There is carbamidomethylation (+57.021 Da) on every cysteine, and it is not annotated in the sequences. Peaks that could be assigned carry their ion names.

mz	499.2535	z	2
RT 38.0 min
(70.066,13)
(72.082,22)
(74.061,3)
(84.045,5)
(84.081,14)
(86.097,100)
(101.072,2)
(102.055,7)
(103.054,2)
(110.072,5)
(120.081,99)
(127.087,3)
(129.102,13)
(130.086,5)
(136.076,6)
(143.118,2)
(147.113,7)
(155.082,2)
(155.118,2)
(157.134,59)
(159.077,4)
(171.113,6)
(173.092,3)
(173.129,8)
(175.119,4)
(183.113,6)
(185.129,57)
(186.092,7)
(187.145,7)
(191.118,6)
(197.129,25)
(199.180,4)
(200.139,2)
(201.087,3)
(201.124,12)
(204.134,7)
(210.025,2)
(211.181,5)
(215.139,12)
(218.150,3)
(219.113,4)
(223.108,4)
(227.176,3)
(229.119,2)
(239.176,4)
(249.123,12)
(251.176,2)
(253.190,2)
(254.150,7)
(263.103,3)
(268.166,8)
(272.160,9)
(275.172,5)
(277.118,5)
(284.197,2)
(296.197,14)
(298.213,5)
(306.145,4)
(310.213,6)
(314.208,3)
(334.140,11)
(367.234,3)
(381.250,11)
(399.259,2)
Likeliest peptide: none found
Measured neutral mass: 996.492 Da

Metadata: The proteins had been digested by trypsin. The method of fragmentation was HCD.